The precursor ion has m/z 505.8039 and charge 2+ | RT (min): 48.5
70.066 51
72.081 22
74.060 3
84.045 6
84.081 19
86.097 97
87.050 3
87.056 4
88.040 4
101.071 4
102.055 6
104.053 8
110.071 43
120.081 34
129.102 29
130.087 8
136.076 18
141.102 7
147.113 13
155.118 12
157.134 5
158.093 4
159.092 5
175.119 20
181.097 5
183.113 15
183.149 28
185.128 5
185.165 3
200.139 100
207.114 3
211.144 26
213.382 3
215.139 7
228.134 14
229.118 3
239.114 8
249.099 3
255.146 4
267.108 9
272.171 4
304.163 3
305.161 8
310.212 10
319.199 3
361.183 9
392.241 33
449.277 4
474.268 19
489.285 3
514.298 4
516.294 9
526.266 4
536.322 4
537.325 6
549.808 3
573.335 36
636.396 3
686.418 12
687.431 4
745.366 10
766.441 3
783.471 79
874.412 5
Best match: NIPLVLGER (confidence 0.99)
Chemical formula: C45H79N13O13
Calculated monoisotopic mass: 1009.5920 Da
Share of listed intensity explained: 62%
Bond coverage: 7 of 8
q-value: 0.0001
Observed mass: 1009.593 Da
Fragment matches: y1+ at 175.119 | y2+ at 304.163 | y3+ at 361.183 | y4+ at 474.268 | y5+ at 573.335 | y6+ at 686.418 | y7+ at 783.471 | y7++ at 392.241 | b2+ at 228.134 | y1-NH3+ at 158.093 | y7-NH3+ at 766.441 | a1+ at 87.056 | a2+ at 200.139 | IP-CO internal at 183.149 | IP internal at 211.144 | PLV internal at 310.212 | P immonium at 70.066 | V immonium at 72.081 | E-H2O immonium at 84.045 | L/I immonium at 86.097 | E immonium at 102.055

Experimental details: Species of origin: Maribacter sp. MAR_2009_72. Sample conditions: strain: MAR_2009_72 (DSM 29384); material: cells; medium: HaHa_100V with 0.3 g/L casamino acids; treatment: galactose; dose: 2 g/L; time: harvest at OD600 0.25. Digestion protease: trypsin. The fragmentation method was HCD, and the measurements were made on Q Exactive HF.